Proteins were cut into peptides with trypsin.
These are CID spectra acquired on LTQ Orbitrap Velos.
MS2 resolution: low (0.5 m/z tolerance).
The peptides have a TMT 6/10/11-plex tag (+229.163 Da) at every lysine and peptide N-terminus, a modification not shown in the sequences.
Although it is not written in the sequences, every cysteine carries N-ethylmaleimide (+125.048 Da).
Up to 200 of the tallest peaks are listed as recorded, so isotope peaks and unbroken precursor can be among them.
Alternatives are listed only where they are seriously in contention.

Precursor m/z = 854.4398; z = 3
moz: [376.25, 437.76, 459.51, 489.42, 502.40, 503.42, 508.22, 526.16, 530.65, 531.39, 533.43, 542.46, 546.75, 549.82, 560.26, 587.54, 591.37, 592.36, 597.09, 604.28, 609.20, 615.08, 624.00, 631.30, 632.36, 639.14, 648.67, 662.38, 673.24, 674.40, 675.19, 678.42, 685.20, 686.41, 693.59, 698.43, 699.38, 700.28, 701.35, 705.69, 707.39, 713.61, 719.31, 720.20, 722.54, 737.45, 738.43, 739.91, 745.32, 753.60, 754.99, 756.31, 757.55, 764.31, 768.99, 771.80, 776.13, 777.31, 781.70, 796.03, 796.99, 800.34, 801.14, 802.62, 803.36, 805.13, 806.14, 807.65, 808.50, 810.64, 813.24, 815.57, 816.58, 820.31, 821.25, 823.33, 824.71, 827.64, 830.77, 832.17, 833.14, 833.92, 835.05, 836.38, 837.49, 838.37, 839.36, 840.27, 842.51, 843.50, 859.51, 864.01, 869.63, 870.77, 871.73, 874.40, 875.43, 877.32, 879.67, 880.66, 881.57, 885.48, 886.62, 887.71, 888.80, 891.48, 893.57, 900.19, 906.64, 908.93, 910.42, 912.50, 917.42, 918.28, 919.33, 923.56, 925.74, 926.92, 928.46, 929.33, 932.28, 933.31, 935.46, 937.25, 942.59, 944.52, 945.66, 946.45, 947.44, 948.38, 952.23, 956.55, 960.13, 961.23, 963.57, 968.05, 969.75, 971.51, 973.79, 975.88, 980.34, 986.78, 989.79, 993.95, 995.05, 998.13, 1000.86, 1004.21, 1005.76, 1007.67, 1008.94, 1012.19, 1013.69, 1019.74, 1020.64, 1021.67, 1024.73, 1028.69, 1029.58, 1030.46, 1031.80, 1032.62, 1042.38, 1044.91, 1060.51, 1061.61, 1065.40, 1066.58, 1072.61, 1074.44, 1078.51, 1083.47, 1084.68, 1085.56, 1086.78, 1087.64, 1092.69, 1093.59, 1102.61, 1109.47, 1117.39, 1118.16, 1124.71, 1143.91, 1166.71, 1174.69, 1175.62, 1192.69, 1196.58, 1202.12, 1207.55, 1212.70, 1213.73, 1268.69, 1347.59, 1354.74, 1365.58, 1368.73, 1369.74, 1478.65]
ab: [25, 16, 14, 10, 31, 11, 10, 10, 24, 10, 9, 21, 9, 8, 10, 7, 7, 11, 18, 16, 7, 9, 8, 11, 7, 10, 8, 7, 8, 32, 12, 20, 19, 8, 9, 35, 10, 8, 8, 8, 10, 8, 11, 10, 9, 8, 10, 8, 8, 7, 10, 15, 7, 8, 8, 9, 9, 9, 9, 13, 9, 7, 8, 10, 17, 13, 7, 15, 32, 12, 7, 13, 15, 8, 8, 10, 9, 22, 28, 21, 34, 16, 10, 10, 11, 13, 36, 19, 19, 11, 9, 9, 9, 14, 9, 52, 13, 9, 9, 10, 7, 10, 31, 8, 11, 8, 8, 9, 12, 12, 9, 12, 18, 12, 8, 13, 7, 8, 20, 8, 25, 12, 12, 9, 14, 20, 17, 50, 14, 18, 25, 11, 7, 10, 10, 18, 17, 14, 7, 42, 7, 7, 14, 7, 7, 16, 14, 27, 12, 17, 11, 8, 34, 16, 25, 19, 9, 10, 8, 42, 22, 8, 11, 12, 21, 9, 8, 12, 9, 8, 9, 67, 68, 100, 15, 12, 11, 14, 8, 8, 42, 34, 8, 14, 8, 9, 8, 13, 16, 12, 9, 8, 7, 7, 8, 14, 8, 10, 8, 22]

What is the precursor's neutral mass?
2560.298 Da, the result of (m/z minus 1.00728) times 3.

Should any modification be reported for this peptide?
No.

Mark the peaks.
  502.40 y4
  503.42 y4 13C
  604.28 b4
  674.40 y6
  739.91 b12^2 or y21^3
  745.32 y7
  803.36 b6
  808.50 b13^2
  859.51 y8
  874.40 b7
  875.43 b7 13C
  908.93 b15^2
  928.46 y9-H2O
  929.33 y9-H2O 13C
  946.45 y9
  947.44 y9 13C
  1030.46 b18^2 or y19^2
  1060.51 b8
  1061.61 b8 13C
  1083.47 y10
  1196.58 y11
  1207.55 b9
  1347.59 b11-H2O
  1354.74 y13
  1365.58 b11
  1478.65 b12

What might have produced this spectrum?
DSATAQAWFSAIHSNAGDLLTR (99%)

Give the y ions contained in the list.
y4, y6, y7, y8, y9, y10, y11 and y13.

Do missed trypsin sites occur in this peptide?
Count: 0.

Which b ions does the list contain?
b4, b6, b7, b8, b9, b11, b12, b13 and b15.